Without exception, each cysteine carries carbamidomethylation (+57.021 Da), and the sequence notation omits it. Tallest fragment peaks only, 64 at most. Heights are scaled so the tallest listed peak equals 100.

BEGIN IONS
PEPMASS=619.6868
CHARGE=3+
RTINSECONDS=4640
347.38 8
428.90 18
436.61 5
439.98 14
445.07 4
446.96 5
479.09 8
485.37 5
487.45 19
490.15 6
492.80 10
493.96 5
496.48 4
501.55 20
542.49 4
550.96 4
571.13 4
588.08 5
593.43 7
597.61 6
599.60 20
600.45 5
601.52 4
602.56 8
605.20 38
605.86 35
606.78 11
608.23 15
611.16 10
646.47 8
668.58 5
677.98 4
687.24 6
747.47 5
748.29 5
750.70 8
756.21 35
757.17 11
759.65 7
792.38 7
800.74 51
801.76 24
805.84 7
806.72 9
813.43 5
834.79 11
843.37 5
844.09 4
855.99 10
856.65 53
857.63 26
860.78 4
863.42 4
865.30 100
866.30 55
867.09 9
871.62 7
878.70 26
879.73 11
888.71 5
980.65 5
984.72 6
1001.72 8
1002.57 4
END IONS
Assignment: unidentified

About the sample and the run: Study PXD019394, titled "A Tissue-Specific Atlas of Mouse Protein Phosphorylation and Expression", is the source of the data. Derived from Mus musculus. Conditions of this sample: run type: fraction series; material: brain; extract: whole proteome, in-gel tryptic digest; fraction: 11. The protease here was trypsin. Instrument: LTQ Orbitrap, CID. Expect fragment mass errors of up to 0.5 m/z.